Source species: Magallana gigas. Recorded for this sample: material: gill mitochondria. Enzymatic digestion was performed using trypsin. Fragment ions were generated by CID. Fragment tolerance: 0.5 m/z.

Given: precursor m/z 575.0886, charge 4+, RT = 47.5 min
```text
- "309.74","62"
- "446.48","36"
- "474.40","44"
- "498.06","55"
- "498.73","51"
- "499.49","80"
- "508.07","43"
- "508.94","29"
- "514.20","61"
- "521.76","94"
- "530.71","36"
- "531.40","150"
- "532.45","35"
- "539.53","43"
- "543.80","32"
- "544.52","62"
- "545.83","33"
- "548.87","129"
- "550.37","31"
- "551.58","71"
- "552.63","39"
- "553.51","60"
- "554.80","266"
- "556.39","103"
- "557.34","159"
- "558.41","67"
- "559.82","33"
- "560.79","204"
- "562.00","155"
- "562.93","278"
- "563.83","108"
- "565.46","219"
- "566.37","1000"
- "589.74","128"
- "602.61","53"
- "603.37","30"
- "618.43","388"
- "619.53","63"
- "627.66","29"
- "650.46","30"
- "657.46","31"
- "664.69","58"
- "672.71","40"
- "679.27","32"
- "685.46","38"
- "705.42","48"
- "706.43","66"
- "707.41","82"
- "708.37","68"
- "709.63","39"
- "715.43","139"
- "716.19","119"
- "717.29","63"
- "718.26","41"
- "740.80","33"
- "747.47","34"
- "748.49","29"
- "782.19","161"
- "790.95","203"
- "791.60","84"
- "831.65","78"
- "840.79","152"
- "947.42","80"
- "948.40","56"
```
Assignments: 474.40 (y4), 531.40 (y5), 532.45 (y5 13C), 560.79 (b16^3), 618.43 (y6), 619.53 (y6 13C), 782.19 (b15-18^2), 790.95 (b15^2), 840.79 (b16^2)
Suggested sequence: IIITITKKDPTAPSTVSGVEVK [0.90]
PTMs: none | Elemental formula: C103H181N25O33 | Theoretical neutral mass: 2296.3254 Da | Error: -0.0 ppm | Matched intensity: 22% | Bonds covered: 4 of 21 | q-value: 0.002 | Protein match: Uncharacterized protein (A0A8W8NR62) | Residues: 439-460 | Taxon: Magallana gigas | Neutral mass: 2296.325 Da